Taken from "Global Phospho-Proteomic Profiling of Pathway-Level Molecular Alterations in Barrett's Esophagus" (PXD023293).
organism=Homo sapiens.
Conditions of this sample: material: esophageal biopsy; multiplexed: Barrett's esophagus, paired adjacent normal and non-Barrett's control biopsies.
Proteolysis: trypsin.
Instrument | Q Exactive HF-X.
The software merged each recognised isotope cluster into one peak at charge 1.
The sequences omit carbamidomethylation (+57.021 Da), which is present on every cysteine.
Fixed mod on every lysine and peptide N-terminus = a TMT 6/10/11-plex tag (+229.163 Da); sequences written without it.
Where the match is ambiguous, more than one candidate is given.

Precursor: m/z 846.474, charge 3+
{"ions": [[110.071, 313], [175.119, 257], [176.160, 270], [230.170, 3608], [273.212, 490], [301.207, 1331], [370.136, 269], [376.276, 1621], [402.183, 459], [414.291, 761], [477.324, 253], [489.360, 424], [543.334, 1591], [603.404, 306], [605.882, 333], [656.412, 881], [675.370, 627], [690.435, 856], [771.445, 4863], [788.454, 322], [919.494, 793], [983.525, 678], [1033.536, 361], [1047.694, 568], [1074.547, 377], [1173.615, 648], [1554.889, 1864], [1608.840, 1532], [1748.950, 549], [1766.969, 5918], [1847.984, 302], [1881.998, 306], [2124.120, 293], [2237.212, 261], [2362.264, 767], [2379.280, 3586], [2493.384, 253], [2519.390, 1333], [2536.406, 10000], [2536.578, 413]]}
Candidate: ALELDPDNETYKSNLK
Estimated probability: 99%
Mods: only the fixed ones
Chemical formula: C104[13C]12H188N23[15N]3O36
Cleavages seen: 12 of 15
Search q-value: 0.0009
Protein: Small glutamine-rich tetratricopeptide repeat-containing protein alpha (SGTA, O43765)
Position in protein: 185-200
Taxon: Homo sapiens
Observed mass: 2536.400 Da
Residues the ladder does not order: P6-D7, N8-T10
What each peak is: 230.170 (cleaved tag), 273.212 (a1), 301.207 (b1), 376.276 (y1), 414.291 (b2), 489.360 (y2), 543.334 (b3), 603.404 (y3), 605.882 (y6 2+), 656.412 (b4), 690.435 (y4), 771.445 (b5), 983.525 (b7), 1047.694 (y5), 1554.889 (y9), 1748.950 (y11-H2O), 1766.969 (y11), 1847.984 (b12), 1881.998 (y12), 2124.120 (y14), 2237.212 (y15)